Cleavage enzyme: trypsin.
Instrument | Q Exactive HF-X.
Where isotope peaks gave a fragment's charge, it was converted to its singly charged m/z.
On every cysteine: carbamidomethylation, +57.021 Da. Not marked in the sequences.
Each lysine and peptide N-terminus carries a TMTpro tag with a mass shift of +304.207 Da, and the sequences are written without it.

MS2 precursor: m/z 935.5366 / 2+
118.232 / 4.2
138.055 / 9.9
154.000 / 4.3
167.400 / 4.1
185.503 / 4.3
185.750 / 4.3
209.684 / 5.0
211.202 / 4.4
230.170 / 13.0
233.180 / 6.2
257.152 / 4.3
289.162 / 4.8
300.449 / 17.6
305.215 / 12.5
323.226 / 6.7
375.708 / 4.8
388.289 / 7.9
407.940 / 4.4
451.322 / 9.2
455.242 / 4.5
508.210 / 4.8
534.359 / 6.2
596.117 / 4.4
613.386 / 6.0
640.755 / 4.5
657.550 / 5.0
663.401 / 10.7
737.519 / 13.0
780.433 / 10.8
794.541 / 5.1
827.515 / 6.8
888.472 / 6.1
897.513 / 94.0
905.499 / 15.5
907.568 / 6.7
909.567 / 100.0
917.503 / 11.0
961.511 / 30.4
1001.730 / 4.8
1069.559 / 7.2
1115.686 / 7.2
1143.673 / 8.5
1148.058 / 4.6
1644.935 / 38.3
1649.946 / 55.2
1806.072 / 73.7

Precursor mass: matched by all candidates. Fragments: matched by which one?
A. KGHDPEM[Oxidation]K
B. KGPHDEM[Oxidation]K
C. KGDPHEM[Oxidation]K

The answer is C. Count the b and y ions that match: 4 for A, 4 for B and 6 for C.

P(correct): 0.99
Peaks accounted for:
* 451.322 = y1+ +K
* 961.511 = y5+
* 737.519 = b1+ +K
* 794.541 = b2+ +G
* 909.567 = b3+ +D
* 1143.673 = b5+ +PH
* 534.359 = y2-CH4SO+
* 663.401 = y3-CH4SO+
* 897.513 = y5-CH4SO+
* 1069.559 = y7-CH4SO+
* 1115.686 = a5+
* 305.215 = intact tag